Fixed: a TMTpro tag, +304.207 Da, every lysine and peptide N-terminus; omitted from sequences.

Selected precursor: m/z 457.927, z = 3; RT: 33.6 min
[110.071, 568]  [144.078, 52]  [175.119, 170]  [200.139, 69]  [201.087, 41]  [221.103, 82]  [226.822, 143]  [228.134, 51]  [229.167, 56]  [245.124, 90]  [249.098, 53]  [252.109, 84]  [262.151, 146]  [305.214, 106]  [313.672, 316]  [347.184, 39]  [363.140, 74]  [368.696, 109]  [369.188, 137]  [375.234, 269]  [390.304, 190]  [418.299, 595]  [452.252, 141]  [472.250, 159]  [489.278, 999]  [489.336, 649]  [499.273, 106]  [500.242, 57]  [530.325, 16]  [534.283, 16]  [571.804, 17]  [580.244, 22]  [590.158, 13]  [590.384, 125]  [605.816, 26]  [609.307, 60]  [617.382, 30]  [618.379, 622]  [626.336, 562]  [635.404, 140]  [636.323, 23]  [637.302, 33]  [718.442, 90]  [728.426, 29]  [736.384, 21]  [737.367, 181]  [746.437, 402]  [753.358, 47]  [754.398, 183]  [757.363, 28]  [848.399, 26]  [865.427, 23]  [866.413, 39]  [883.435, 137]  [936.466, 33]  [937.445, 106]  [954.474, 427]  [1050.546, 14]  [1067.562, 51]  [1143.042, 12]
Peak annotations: y1 at 175.119 | y2 at 262.151 | y3 at 375.234 | y4 at 489.278 | y5 at 626.336 | y5^2 at 313.672 | y6 at 754.398 | y7 at 883.435 | y8 at 954.474 | b1 at 418.299 | b2 at 489.336 | b3 at 618.379 | b4 at 746.437 | b6^2 at 499.273 | y2-NH3 at 245.124 | y4-NH3 at 472.250 | y5-NH3 at 609.307 | y6-H2O at 736.384 | y6-NH3 at 737.367 | y6-H2O^2 at 368.696 | y6-NH3^2 at 369.188 | y7-H2O at 865.427 | y7-NH3 at 866.413 | y8-H2O at 936.466 | y8-NH3 at 937.445 | b4-H2O at 728.426 | a1 at 390.304 | a3 at 590.384 | a4 at 718.442 | precursor-NH3^3 at 452.252 | internal-NI-CO at 200.139 | internal-AE at 201.087 | internal-NI at 228.134 | internal-HN at 252.109 | imm. H at 110.071 | cleaved tag at 305.214
Sequences that fit: {"IAEQHNISR": "99%"}
Bonds covered: 8 of 8 | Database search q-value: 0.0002

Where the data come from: Proteins were cut into peptides with trypsin. Tandem mass spectra were obtained on Orbitrap Fusion Lumos.